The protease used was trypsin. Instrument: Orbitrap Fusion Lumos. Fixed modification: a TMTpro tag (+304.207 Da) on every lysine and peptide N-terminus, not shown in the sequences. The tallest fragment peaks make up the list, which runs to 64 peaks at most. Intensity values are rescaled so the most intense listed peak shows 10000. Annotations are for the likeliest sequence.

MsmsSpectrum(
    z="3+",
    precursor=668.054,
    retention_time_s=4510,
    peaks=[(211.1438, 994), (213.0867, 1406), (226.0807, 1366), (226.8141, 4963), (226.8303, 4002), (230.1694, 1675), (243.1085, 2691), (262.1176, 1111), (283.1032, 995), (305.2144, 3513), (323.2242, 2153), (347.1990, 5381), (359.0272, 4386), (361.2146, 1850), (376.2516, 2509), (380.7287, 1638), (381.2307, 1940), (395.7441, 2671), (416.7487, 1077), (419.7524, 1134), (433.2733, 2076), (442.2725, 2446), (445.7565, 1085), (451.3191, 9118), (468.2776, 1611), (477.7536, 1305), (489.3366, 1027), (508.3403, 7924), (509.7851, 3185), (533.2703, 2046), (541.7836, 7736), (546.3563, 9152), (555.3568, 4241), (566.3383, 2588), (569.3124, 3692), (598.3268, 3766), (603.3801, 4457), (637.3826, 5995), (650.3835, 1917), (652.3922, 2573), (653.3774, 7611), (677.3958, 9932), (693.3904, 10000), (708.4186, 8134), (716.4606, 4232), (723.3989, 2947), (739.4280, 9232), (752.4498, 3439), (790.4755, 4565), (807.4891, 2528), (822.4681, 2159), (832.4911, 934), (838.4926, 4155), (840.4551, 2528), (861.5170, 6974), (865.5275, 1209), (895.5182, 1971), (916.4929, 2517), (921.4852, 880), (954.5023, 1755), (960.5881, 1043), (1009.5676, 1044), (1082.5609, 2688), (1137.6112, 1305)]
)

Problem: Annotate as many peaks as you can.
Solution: 451.3191 y1 +K; 508.3403 y2 +G; 637.3826 y3 +E; 708.4186 y4 +A; 807.4891 y5 +V; 376.2516 b1 +A; 433.2733 b2 +G; 546.3563 b3 +L; 693.3904 b4 +M[Oxidation]; 840.4551 b5 +F; 954.5023 b6 +N; 1082.5609 b7 +Q; 305.2144 cleaved tag

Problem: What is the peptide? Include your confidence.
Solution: AGLM[Oxidation]FNQLVAEGK
Probability correct: 85%
Not ruled out: -

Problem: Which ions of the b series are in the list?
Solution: b1, b2, b3, b4, b5, b6 and b7.

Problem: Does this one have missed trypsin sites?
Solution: No missed sites.